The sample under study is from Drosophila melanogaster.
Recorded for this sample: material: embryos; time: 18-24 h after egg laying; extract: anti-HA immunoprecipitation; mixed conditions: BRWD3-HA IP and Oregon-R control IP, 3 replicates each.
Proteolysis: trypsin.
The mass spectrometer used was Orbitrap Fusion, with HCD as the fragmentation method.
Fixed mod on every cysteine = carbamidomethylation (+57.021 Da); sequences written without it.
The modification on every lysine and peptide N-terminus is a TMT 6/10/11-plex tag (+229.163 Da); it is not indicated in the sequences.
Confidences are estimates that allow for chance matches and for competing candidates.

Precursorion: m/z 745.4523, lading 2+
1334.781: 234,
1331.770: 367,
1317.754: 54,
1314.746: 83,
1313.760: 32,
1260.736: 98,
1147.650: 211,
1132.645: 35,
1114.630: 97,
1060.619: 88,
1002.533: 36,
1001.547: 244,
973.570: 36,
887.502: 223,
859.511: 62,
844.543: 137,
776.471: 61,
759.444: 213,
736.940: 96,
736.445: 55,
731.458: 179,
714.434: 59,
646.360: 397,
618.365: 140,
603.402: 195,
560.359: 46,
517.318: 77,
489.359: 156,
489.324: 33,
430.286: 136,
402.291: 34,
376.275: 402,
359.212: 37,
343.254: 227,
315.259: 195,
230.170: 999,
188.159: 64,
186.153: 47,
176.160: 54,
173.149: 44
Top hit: LSSELQNLK
Probability correct: 99%
Formula: C60[13C]8H118N14[15N]2O20
Calculated mass: 1488.8917 Da
Error: -1.1 ppm
Cleavages seen: 8 of 8
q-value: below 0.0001
Protein: Restin homolog (CLIP-190, Q9VJE5)
Organism: Drosophila melanogaster
Fragment matches: intact tag = 230.17 | a1+ = 315.26 | b1+ = 343.25 | y1+ = 376.28 | a2+ = 402.29 | b2+ = 430.29 | a3+ = 489.32 | y2+ = 489.36 | b3+ = 517.32 | y3+ = 603.40 | a4+ = 618.37 | b4+ = 646.36 | y4-NH3+ = 714.43 | y4+ = 731.46 | precursor-H2O++ = 736.45 | precursor-NH3++ = 736.94 | b5+ = 759.44 | y5+ = 844.54 | a6+ = 859.51 | b6+ = 887.50 | b7+ = 1001.55 | y7+ = 1060.62 | b8+ = 1114.63 | y8+ = 1147.65